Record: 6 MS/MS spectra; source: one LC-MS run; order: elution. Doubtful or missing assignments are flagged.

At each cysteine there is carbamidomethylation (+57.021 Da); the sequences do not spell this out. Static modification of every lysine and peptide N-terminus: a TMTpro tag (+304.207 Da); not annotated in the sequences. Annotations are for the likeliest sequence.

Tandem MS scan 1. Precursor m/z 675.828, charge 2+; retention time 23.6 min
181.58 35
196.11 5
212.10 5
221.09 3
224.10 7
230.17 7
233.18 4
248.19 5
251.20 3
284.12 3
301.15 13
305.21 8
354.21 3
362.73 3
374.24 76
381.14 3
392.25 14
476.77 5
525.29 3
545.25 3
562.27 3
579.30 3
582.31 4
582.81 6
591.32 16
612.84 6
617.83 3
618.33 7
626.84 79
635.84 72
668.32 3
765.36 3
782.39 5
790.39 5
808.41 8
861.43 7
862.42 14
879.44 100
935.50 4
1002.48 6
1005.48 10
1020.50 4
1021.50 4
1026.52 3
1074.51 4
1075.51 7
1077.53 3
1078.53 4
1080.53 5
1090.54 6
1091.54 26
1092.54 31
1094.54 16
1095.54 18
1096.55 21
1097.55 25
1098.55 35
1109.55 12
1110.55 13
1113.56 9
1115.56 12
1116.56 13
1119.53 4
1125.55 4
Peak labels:
y_8	879.44
precursor-H3PO4++	626.84
y_8-NH3	862.42
y_3	301.15
intact tag	305.21
b_6-H3PO4++	476.77
y_7	782.39
b_8-H3PO4++	582.31
int. PPRNN	579.30
y_3-NH3	284.12
b_7-H3PO4++	525.29
y_6-NH3	668.32
b_4-H3PO4++	362.73
y_7-NH3	765.36
Likeliest peptide: S(+79.97)PPRNNPNA - 99%
Theoretical neutral mass: 1349.6414 Da
Bond coverage: 3 of 8
Order taken from the database: P3-N6, P7-A9

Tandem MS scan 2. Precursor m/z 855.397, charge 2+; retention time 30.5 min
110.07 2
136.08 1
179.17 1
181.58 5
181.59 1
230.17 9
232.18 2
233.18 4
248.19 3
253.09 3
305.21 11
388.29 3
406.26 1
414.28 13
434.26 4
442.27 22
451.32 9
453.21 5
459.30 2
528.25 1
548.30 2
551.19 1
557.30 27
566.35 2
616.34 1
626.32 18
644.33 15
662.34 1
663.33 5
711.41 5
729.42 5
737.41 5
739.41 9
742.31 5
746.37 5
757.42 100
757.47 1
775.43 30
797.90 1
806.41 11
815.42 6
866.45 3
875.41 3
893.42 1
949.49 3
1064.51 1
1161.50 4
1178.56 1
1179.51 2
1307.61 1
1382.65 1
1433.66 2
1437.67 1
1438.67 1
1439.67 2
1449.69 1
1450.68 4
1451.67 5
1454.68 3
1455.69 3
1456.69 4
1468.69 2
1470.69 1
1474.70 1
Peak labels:
intact tag	305.21
precursor-H3PO4++	806.41
y_1	451.32
b_3	663.33
b_4-H3PO4	746.37
y_4	737.41
b_1	434.26
b_8-H3PO4	1161.50
y_5	866.45
b_5-H3PO4	875.41
y_6-H3PO4	949.49
y_2	566.35
b_2	548.30
y_8-H3PO4	1178.56
y_7-H3PO4	1064.51
a_1	406.26
Likeliest peptide: ENDT(+79.97)EGNDK - 90%
Theoretical neutral mass: 1708.7802 Da
Bond coverage: 7 of 8
Order taken from the database: G6-N7

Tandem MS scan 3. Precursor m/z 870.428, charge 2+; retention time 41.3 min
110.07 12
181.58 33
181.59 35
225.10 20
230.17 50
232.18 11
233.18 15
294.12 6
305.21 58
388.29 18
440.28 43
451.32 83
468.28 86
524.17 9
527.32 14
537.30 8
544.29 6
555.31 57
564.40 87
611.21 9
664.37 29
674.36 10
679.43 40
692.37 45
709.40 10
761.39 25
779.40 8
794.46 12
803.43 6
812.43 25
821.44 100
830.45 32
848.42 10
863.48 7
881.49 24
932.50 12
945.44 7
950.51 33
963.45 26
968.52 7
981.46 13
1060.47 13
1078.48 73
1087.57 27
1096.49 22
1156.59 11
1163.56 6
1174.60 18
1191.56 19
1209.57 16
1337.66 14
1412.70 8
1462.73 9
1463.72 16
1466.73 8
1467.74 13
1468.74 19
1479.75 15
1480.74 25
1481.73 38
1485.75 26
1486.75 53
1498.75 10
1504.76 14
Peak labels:
precursor-H3PO4++	821.44
y_2	564.40
b_1	468.28
y_1	451.32
b_7-H3PO4	1078.48
intact tag	305.21
b_2	555.31
b_3	692.37
a_1	440.28
y_3	679.43
y_6-H3PO4	950.51
a_3	664.37
y_7-H3PO4	1087.57
b_6-H3PO4	963.45
b_4-H2O	761.39
int. SH	225.10
b_8-H3PO4	1191.56
y_8-H3PO4	1174.60
a_2	527.32
y_4	794.46
imm. H	110.07
b_5-H3PO4	848.42
b_3-H2O	674.36
b_2-H2O	537.30
b_4	779.40
y_5-H3PO4	863.48
y_7-H3PO4++	544.29
Likeliest peptide: YSHSS(+79.97)DDIK - 80% / YSHS(+79.97)SDDIK - 15%
The peaks do not settle the modification site.

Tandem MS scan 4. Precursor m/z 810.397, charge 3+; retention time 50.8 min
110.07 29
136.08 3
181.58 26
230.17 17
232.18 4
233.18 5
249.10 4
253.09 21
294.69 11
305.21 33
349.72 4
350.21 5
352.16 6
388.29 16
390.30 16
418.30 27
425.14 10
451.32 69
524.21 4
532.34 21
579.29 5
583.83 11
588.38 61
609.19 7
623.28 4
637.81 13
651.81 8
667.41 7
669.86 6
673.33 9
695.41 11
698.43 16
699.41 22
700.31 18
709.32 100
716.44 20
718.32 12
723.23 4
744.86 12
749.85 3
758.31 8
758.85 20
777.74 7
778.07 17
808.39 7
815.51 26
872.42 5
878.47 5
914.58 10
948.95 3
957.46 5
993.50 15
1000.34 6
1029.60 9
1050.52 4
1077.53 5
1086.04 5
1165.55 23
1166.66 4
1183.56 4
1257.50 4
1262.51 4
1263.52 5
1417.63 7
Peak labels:
b_10-H3PO4++	709.32
y_1	451.32
y_2	588.38
intact tag	305.21
imm. H	110.07
b_1	418.30
y_4	815.51
b_8-H3PO4	1165.55
y_3-NH3	699.41
int. DH	253.09
b_2	532.34
b_11-H3PO4++	758.85
y_3	716.44
precursor-H3PO4+++ isotope	778.07
a_1	390.30
y_3-H2O	698.43
b_6-H3PO4	993.50
b_3	695.41
y_2++	294.69
y_7++	583.83
y_5	914.58
int. DGDH	425.14
y_6	1029.60
b_10++	758.31
b_9-H3PO4++	651.81
b_10-H3PO4	1417.63
precursor-H3PO4+++	777.74
b_12-H3PO4++	808.39
a_3	667.41
int. HDV	352.16
y_9++	669.86
b_5-H3PO4	878.47
b_8	1263.52
y_3-NH3++	350.21
b_13-H3PO4++	872.42
y_14-H3PO4++	957.46
b_7-H3PO4	1050.52
y_7	1166.66
imm. Y	136.08
Likeliest peptide: INYNS(+79.97)DGDHDVVQHK - 99%
Theoretical neutral mass: 2428.1669 Da
Bond coverage: 11 of 14
Order taken from the database: N4-D6, G7-D8

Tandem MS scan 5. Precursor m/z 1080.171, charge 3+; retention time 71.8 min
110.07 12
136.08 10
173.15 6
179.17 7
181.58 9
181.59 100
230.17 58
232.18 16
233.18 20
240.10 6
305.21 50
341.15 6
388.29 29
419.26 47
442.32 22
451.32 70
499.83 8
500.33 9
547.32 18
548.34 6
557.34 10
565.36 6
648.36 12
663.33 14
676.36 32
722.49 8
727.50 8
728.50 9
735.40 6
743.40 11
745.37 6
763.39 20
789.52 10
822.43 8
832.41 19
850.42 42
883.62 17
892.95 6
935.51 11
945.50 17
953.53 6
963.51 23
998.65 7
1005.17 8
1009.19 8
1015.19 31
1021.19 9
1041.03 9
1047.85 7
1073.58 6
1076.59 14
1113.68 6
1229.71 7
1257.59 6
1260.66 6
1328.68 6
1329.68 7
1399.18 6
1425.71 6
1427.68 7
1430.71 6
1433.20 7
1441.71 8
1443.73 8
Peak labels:
y_1	451.32
intact tag	305.21
b_1	419.26
b_5	850.42
b_3	676.36
b_6	963.51
y_2++	442.32
b_4	763.39
b_5-H2O	832.41
b_2	547.32
b_6-H2O	945.50
y_2	883.62
b_7	1076.59
a_3	648.36
y_7++	743.40
a_6	935.51
y_4++	557.34
y_3++ isotope	500.33
a_5	822.43
y_3++	499.83
y_3	998.65
a_4	735.40
y_4-H2O++	548.34
y_4	1113.68
Likeliest peptide: NQESSILS(+79.97)NS(+79.97)NDEQDDDKK - 99%
Theoretical neutral mass: 3237.4897 Da
Bond coverage: 12 of 18
Order taken from the database: S8-D12, E13-D15

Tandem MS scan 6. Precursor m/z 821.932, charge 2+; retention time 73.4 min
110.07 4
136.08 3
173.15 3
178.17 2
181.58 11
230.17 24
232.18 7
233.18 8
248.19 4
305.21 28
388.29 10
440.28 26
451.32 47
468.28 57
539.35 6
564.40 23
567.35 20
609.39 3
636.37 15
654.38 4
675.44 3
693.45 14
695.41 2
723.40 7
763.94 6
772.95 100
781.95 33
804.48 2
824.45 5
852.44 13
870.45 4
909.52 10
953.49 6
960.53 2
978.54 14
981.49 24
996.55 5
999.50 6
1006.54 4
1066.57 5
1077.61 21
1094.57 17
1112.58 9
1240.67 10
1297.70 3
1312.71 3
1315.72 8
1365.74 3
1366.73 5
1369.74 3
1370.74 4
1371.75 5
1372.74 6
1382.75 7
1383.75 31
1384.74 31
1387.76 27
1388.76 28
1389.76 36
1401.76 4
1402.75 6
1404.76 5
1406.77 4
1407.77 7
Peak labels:
precursor-H3PO4++	772.95
b_1	468.28
y_1	451.32
intact tag	305.21
a_1	440.28
b_6-H3PO4	981.49
y_2	564.40
y_7-H3PO4	1077.61
b_2	567.35
b_7-H3PO4	1094.57
b_3-H3PO4	636.37
y_6-H3PO4	978.54
y_3	693.45
b_5-H3PO4	852.44
y_5	909.52
b_4-H3PO4	723.40
a_2	539.35
imm. Y	136.08
y_3-H2O	675.44
y_4-H2O	804.48
Likeliest peptide: YVS(+79.97)SEELK - 75% / YVSS(+79.97)EELK - 20%
The peaks do not settle the modification site.

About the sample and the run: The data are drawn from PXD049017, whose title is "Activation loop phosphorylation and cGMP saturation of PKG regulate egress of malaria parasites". Organism of origin: Plasmodium falciparum 3D7. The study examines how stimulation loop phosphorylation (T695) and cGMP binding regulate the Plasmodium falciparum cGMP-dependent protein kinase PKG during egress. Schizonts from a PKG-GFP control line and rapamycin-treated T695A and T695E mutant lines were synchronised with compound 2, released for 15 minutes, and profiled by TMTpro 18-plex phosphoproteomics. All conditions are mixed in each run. Saponin-lysed schizonts, urea extraction, LysC/trypsin digestion, TMTpro 18-plex labelling, SMOAC (TiO2 and Fe-NTA) phosphopeptide enrichment, high-pH reversed-phase fractionation; nanoLC on 50 cm EASY-Spray column, Orbitrap DDA with HCD MS2 and SPS MS3. Sample conditions: strain: 3D7; material: schizonts; treatment: compound 2 for 2 h then washout for 15 min; extract: phosphopeptides (SMOAC TiO2 and Fe-NTA), high pH reversed-phase fraction; tmt mix: PKG-GFP control, pkg T695A and pkg T695E lines (rapamycin treated), 3 biological x 2 technical replicates; fraction: 4. The protease used was trypsin. Which instrument and fragmentation? Orbitrap Eclipse and HCD.